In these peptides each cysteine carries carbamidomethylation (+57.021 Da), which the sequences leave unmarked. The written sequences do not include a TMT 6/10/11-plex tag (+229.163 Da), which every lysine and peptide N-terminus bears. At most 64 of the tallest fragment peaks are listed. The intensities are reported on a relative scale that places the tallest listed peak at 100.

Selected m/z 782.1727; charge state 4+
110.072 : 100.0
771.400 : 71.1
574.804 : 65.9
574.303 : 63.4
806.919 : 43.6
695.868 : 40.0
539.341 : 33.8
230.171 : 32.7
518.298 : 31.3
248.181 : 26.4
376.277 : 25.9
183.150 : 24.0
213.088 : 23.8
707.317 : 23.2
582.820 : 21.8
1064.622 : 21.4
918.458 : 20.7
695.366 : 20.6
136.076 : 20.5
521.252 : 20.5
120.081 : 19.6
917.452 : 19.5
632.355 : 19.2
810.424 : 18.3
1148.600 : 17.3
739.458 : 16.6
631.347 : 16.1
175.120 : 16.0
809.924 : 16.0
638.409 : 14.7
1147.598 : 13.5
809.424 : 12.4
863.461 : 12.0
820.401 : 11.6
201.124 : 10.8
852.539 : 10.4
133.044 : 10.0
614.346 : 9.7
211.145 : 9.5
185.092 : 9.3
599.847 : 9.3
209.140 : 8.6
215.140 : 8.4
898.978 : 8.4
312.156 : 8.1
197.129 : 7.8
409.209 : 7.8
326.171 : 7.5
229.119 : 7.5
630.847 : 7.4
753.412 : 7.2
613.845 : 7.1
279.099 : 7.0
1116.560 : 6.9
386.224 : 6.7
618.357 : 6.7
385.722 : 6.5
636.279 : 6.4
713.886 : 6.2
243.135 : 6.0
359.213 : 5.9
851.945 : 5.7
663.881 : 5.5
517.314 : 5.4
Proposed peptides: {"EGKFDEVYDALAGAHPN[+0.9840]LTVYK": "high, 98%"}
Mods: deamidation on N17
Error: -2.3 ppm
Intensity explained: 64%
Backbone bonds with an ion: 15 of 21
Species: Mus musculus
Precursor neutral mass: 3124.662 Da
Order taken from the database: G2-D5, G13-H15, P16-N17
Peak assignments:
110.072	Imm-H
771.400	b9 2+
574.804	b6-NH3 2+ isotope
574.303	b6-NH3 2+
806.919	b10 2+
539.341	y2
230.171	whole tag
518.298	b5 2+
376.277	y1
213.088	PN[+0.9840] internal
582.820	b6 2+
1064.622	y7
136.076	Imm-Y
120.081	Imm-F
632.355	b7 2+
1148.600	b6-NH3 isotope
739.458	y4
638.409	y3
1147.598	b6-NH3
863.461	b11 2+
201.124	TV internal
852.539	y5
185.092	PN[+0.9840]-CO internal
215.140	LT internal
898.978	b12 2+
197.129	LT-H2O internal
326.171	PN[+0.9840]L internal
229.119	EV internal
279.099	YD internal
713.886	b8 2+
359.213	b1

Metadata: The biological source of the sample is Mus musculus. Sample details: strain: C57BL/6J; material: pancreatic islets.